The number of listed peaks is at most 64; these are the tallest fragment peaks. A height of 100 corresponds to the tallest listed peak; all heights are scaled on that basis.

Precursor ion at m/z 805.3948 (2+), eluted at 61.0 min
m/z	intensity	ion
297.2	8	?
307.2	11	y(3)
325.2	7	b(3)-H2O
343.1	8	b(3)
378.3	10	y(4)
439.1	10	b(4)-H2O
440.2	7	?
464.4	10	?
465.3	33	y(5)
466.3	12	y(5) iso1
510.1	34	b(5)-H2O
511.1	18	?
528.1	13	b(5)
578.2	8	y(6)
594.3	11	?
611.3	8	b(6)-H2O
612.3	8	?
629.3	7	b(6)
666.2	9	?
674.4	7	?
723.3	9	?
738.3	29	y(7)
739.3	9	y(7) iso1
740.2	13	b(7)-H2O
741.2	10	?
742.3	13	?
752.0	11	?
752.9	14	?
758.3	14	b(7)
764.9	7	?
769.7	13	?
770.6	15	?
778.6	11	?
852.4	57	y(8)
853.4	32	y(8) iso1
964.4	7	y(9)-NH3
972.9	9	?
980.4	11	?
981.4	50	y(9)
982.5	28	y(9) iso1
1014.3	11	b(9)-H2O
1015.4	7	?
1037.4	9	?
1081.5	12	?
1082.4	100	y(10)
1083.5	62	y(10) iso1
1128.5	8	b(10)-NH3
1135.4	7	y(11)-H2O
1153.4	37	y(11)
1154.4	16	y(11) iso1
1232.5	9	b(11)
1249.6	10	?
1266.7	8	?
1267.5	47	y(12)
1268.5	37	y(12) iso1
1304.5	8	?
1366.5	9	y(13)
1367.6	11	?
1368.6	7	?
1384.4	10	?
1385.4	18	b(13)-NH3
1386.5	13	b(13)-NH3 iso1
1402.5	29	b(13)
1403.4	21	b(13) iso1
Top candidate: ENVNATENC[+57.0215]ISAVGK[+4.0251] [0.99]
Calculated mass: 1608.7715 Da
Explained intensity: 74%
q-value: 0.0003
Protein: Importin-5 (IPO5, O00410)
Organism: Homo sapiens
Observed mass: 1608.775 Da

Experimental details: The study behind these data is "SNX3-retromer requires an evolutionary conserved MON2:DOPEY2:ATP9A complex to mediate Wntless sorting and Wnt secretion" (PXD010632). The analysed material came from Homo sapiens. SILAC-labelled (light/medium/heavy) RPE-1 cells lysed in NP40 buffer; GFP nanotrap immunoisolation; pooled beads eluted in LDS buffer; SDS-PAGE separation; LC-MS/MS on LTQ Orbitrap Velos. Sample details: strain: RPE-1; material: cell lysate; extract: GFP nanotrap immunoprecipitation; silac channels: GFP (light), GFP-SNX3 (medium), GFP-SNX12 (heavy). Proteolysis was carried out with trypsin. Fragment spectra were generated by CID and measured on LTQ Orbitrap Velos. Fragment tolerance: 0.5 m/z.